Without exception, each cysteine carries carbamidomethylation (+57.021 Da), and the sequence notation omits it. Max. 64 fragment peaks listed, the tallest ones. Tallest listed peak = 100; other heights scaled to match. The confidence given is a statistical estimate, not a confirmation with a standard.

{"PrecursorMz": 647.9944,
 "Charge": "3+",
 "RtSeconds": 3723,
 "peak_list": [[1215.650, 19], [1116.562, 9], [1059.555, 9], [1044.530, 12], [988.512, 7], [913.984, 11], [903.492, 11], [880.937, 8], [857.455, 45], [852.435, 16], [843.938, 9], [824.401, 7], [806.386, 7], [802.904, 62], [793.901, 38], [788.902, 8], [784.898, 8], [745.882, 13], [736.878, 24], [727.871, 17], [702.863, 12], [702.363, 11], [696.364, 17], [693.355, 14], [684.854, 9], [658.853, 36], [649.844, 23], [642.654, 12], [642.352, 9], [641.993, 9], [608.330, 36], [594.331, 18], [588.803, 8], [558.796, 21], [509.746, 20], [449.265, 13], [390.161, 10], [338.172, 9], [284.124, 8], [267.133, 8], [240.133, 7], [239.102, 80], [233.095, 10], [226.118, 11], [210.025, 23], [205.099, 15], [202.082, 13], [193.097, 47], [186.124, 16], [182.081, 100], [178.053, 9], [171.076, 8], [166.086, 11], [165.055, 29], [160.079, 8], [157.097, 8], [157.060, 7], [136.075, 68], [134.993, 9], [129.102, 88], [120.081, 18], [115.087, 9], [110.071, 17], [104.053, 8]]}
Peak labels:
182.081: y(1)
239.102: y(2)
338.172: y(3)
233.095: b(2)
988.512: b(9)
1059.555: b(10)
1116.562: b(11)
558.796: b(11)++
1215.650: b(12)
608.330: b(12)++
658.853: b(13)++
702.363: b(14)++
745.882: b(15)++
802.904: b(16)++
852.435: b(17)++
880.937: b(18)++
696.364: y(14)-H2O++
649.844: b(13)-H2O++
693.355: b(14)-H2O++
736.878: b(15)-H2O++
793.901: b(16)-H2O++
843.938: b(17)-NH3++
205.099: a(2)
641.993: prec-H2O+++
129.102: internal GV-CO
157.097: internal GV
202.082: internal SN
390.161: internal TSSN
104.053: M immonium
136.075: Y immonium
702.863: b(14)++ isotope
Interpretation: MTKDGRISVAGVTSSNVGY (0.99)
Share of listed intensity explained: 64%; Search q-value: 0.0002; Species: Homo sapiens; Stretches of unproven order: M1-T2, K3-V9

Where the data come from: Sample organism: Homo sapiens. The digestion used chymotrypsin. Instrument = Q Exactive Plus; fragmentation = HCD.